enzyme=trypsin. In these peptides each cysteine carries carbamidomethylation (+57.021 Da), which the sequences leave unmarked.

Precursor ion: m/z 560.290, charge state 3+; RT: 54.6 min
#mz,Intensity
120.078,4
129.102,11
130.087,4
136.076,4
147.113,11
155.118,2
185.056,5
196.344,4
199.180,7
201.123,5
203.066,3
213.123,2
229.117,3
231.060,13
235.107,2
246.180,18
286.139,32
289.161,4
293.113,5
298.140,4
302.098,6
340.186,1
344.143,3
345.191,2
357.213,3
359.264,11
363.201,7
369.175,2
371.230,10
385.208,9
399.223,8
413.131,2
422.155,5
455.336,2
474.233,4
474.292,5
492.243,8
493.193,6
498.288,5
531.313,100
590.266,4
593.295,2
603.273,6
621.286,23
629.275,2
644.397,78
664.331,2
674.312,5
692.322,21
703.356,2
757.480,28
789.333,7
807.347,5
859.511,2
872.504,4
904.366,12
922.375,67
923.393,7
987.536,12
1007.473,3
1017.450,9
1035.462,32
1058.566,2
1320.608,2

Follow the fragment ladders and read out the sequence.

Precursor neutral mass is 1677.848 Da (m/z 560.290, charge state 3+).

y ladder from the C-terminus, baseline water + proton = 19.018:
y1 147.113: +128.095 = K
y2 246.180: +99.067 = V
y3 359.264: +113.084 = L/I
y4 474.292: +115.028 = D
y5 531.313: +57.021 = G
y6 644.397: +113.084 = L/I
y7 757.480: +113.083 = L/I
y8 872.504: +115.024 = D
y9 987.536: +115.032 = possibly D
y10 1058.566: +71.030 = A
Taking the last y ion from MH+ leaves 620.29 = an unread stretch

Series: b; read from: N-terminus; start: a proton (1.007):
b(n) 363.201: +362.194 = an unread stretch
b(n) 492.243: +129.042 = E
b(n) 621.286: +129.043 = E
b(n) 692.322: +71.036 = A
b(n) 807.347: +115.025 = possibly D
b(n) 922.375: +115.028 = D
b(n) 1035.462: +113.087 = L/I

Putting the steps together: <gap 362.194>EEA<gap 115.025>DLLGDLVK. This is not a full sequence. L is written for L/I.

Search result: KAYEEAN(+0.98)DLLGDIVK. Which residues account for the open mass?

362.194 Da is KAY, whose residues add up to 362.195.
115.025 Da is N(+0.98), whose residues add up to 115.027.
The peptide's calculated mass is 1677.846 Da.

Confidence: secure
Identified fragments:
129.10  y1-H2O
130.09  y1-NH3
136.08  Y immonium
147.11  y1
201.12  int. DL-CO
203.07  int. N(+0.98)D-CO
229.12  int. DL
231.06  int. N(+0.98)D
235.11  int. AY
246.18  y2
286.14  int. LGD
293.11  int. YE
302.10  int. AN(+0.98)D
344.14  int. N(+0.98)DL
345.19  b3-H2O
359.26  y3
363.20  b3
385.21  int. GDIV
399.22  int. DLLG
422.16  int. YEE
474.23  b4-H2O
474.29  y4
492.24  b4
493.19  int. AYEE
531.31  y5
593.30  a5
603.27  b5-H2O
621.29  b5
644.40  y6
664.33  a6
674.31  b6-H2O
692.32  b6
757.48  y7
789.33  b7-H2O
807.35  b7
872.50  y8
904.37  b8-H2O
922.38  b8
987.54  y9
1017.45  b9-H2O
1035.46  b9
1058.57  y10